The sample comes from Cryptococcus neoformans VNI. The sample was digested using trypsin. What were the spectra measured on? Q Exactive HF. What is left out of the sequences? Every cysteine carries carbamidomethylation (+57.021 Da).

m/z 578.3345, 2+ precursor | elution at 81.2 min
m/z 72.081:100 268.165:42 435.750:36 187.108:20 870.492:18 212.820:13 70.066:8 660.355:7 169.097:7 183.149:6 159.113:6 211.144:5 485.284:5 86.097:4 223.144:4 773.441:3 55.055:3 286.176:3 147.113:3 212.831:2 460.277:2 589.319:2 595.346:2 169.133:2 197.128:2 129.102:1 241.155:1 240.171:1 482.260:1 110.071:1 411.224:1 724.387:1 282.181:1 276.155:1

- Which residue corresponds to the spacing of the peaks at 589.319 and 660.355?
  The step is 71.036; alanine (A) has residue mass 71.037 and matches it.

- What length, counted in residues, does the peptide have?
  It has 11 residues.

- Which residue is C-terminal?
  Lysine, i.e. K.

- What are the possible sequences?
  VSVPLAEALEK
P(correct): 99%

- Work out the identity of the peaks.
  72.081 → immonium V
268.165 → b3-H2O
435.750 → y8^2+
187.108 → b2
870.492 → y8
70.066 → immonium P
660.355 → y6
169.097 → b2-H2O
183.149 → internal PL-CO
159.113 → a2
211.144 → internal PL
485.284 → y9^2+
86.097 → immonium L/I
773.441 → y7
286.176 → b3
147.113 → y1
460.277 → y4
589.319 → y5
595.346 → internal PLAEAL
169.133 → internal VP-CO
197.128 → internal VP
129.102 → y1-H2O
482.260 → internal PLAEA
411.224 → internal PLAE
282.181 → internal PLA
276.155 → y2

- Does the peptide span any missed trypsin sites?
  None.

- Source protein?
  Heat shock 70kDa protein 4 (CNAG_06208, J9W2T4), residues 317 to 327.

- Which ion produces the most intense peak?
  Ion: immonium V. m/z: 72.081. Corresponds to the immonium ion of valine.

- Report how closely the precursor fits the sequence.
  The calculated value is m/z 578.3346, and the resulting error is -0.2 ppm.